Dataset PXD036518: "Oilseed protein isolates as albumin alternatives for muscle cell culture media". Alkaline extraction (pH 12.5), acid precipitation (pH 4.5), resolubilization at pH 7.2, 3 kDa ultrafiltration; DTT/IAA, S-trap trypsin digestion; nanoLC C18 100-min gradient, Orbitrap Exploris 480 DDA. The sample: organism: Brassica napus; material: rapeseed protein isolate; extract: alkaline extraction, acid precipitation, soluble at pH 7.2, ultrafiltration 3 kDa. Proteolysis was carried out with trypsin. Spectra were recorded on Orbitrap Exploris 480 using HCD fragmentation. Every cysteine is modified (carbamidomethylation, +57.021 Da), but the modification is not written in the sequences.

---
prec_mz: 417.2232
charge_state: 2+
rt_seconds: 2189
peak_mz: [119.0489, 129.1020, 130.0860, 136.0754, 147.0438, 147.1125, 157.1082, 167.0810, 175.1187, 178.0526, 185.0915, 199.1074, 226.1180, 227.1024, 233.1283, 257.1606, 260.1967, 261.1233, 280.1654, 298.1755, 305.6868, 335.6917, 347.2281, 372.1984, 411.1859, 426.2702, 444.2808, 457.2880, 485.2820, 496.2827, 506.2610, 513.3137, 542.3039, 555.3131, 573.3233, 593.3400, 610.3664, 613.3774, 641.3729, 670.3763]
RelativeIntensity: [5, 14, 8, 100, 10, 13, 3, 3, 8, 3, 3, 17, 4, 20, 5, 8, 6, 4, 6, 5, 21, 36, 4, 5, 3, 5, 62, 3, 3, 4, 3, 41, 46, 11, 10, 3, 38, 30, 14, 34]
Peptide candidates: {"YPEPSLK": "99%"}
Modifications: none
Chemical formula: C39H60N8O12
Calculated monoisotopic mass: 832.4331 Da
Precursor error: -1.5 ppm
Share of listed intensity explained: 60%
Bonds covered: 6 of 6
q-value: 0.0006
Precursor neutral mass: 832.432 Da
Order not fixed by the main ion series: none
Assigned peaks:
y(1)+	147.1125
y(2)+	260.1967
y(3)+	347.2281
y(4)+	444.2808
y(5)+	573.3233
y(6)+	670.3763
y(6)++	335.6917
b(2)+	261.1233
y(1)-H2O+	129.1020
y(1)-NH3+	130.0860
y(4)-H2O+	426.2702
y(5)-H2O+	555.3131
a(2)+	233.1283
internal PS-H2O	167.0810
internal PS	185.0915
internal PE-CO	199.1074
internal PE	227.1024
internal PSL-H2O	280.1654
internal PSL	298.1755
internal PEPS	411.1859
imm. Y	136.0754